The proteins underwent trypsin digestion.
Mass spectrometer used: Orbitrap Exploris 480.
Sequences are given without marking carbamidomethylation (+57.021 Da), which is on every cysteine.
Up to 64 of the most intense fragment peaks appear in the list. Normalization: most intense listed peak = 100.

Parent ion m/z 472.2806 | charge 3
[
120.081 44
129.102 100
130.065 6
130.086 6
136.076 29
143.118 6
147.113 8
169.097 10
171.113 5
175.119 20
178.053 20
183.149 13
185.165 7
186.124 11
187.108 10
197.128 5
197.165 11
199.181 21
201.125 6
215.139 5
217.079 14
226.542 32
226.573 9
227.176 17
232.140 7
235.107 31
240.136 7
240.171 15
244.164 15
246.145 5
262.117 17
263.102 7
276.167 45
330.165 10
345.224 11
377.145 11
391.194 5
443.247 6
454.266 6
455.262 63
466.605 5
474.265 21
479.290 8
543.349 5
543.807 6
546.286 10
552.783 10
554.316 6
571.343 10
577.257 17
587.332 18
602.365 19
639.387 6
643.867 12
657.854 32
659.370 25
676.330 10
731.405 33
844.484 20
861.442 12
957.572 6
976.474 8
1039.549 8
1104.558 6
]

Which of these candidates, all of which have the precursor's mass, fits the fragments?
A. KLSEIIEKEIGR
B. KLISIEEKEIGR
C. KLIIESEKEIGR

A = KLSEIIEKEIGR.

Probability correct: 0.99
Marked peaks: 175.119 y1; 232.140 y2; 345.224 y3; 474.265 y4; 602.365 y5; 731.405 y6; 844.484 y7; 957.572 y8; 479.290 y8++; 543.807 y9++; 587.332 y10++; 643.867 y11++; 571.343 b5; 554.316 b5-NH3; 543.349 a5; 466.605 p-NH3+++; 330.165 int LSE; 443.247 int LSEI